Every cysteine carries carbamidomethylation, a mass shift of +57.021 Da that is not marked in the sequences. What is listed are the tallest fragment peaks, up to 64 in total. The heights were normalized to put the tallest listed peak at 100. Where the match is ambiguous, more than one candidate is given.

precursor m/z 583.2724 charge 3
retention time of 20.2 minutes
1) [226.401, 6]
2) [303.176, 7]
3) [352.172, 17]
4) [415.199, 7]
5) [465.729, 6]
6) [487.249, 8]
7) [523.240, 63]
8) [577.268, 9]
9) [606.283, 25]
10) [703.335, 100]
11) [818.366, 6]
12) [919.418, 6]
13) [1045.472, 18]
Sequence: TGRKPCETDPSSEQR
Confidence in the match: fairly confident, 90%
Not ruled out: none
PTMs: only the fixed ones
Theoretical neutral mass: 1746.7955 Da
Mass error: -0.1 ppm
Bonds covered: 5 of 14
Residues the ladder does not order: T1-E7, S11-E13, Q14-R15
Annotated peaks: 303.176 [y2]; 352.172 [y6 2+]; 415.199 [b7 2+]; 465.729 [b8 2+]; 523.240 [b9 2+]; 577.268 [prec-H2O 3+]; 606.283 [y5]; 703.335 [y6]; 818.366 [y7]; 919.418 [y8]; 1045.472 [b9]

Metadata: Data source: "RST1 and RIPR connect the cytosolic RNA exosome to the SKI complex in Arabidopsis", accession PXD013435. Species: Arabidopsis thaliana. Flower buds lysed in Tris/NaCl/Triton buffer; anti-GFP (or anti-HA control) magnetic microbead IP on MACS columns; on-bead elution, trypsin digestion; nanoLC-MS/MS on EASY-nLC 1000 with Q Exactive Plus. Experimental condition: strain: Col-0; material: flower buds. enzyme=trypsin.